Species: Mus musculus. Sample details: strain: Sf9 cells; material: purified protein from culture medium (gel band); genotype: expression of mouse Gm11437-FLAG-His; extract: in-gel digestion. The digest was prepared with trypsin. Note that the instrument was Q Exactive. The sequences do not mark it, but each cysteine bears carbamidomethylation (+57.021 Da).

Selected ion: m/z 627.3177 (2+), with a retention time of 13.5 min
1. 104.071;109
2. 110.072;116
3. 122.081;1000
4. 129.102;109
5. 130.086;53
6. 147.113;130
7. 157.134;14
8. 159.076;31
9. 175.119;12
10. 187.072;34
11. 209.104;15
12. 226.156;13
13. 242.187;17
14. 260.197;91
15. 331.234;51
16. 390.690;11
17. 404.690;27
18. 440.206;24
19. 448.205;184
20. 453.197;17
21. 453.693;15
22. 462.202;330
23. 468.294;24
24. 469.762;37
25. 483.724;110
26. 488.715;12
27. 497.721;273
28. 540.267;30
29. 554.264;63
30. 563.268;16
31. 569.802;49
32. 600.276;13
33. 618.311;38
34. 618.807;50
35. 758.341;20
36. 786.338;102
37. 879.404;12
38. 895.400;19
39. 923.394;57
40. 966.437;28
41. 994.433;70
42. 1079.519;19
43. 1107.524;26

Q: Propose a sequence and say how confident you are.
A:
#1 DAEQRGEHALK, very high

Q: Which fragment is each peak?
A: 462.202 b8^2; 497.721 b9^2; 147.113 y1; 110.072 imm. H; 129.102 y1-18; 786.338 b7; 260.197 y2; 994.433 b9; 554.264 b10^2; 923.394 b8; 130.086 y1-17; 331.234 y3; 618.807 precursor-17^2; 569.802 y10^2; 618.311 precursor-18^2; 469.762 y8^2; 187.072 b2; 159.076 a2; 966.437 a9; 1107.524 b10; 468.294 y4; 758.341 a7; 895.400 a8; 1079.519 a10; 242.187 y2-18; 453.197 b8-18^2; 453.693 b8-17^2; 209.104 int. HA; 600.276 b5; 488.715 b9-18^2

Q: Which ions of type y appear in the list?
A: y1, y2, y3, y4, y8 and y10.